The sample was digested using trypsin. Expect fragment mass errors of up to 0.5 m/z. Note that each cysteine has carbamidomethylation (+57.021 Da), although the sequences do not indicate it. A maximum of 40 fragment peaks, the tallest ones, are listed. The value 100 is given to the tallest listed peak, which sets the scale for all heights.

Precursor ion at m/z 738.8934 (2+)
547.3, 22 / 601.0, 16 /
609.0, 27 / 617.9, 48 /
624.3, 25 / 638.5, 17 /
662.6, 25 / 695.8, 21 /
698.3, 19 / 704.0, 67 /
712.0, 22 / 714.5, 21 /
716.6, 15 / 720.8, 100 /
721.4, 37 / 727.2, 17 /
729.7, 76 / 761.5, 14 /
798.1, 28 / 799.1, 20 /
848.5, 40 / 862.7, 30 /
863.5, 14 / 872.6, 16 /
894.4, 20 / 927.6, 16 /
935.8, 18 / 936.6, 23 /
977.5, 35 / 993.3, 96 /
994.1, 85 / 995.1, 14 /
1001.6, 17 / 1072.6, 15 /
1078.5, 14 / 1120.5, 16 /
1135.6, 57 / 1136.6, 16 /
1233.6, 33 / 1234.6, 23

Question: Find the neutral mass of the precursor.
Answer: Subtract 1.00728 from the m/z and multiply the result by 2: 1475.772 Da.

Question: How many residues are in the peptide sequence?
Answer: Length: 14 residues.

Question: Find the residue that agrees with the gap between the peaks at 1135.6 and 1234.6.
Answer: Gap: 99.0 | Match: valine (V) | Residue mass: 99.1

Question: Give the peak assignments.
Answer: 547.3 y5, 617.9 y12++, 698.3 b7-H2O, 729.7 parent-H2O++, 761.5 y7, 848.5 y8, 977.5 y9, 1078.5 y10, 1135.6 y11, 1136.6 y11 13C, 1234.6 y12

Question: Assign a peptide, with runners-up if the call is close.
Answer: {"ELVGTESTIEGITK": 0.99}

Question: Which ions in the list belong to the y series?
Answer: y5, y7, y8, y9, y10, y11 and y12.

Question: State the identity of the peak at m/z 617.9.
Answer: m/z 617.9 is labelled y12++, which refers to the last 12 residues (VGTESTIEGITK), charge 2+.